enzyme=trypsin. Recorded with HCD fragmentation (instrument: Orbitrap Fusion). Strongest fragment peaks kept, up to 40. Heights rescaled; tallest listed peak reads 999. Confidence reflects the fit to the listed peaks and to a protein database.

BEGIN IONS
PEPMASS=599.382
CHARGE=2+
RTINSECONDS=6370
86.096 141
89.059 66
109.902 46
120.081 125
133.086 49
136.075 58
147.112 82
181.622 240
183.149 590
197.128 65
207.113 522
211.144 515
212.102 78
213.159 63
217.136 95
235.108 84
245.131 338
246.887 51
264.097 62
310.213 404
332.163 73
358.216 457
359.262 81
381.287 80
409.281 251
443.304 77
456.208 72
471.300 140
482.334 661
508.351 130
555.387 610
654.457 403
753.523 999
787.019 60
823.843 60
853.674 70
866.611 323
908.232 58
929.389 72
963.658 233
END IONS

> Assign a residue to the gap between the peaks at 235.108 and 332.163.
Delta = 97.055; match: proline (P) (residue mass 97.053).

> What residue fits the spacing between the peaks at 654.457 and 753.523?
A residue mass of 99.068, that of valine (V), matches the observed gap of 99.066.

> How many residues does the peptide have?
11 residues in total.

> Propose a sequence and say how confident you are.
SFPLVVPVIVK [0.99]

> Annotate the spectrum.
imm(L/I) 86.10
imm(F) 120.08
y1 147.11
int PL-CO 183.15
int VP 197.13
a2 207.11
int PL 211.14
int LV 213.16
b2 235.11
int PLV 310.21
b3 332.16
int FPL 358.22
y3 359.26
int PLVV 409.28
y9^2 482.33
y5 555.39
y6 654.46
y7 753.52
y8 866.61
y9 963.66

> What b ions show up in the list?
b2 and b3.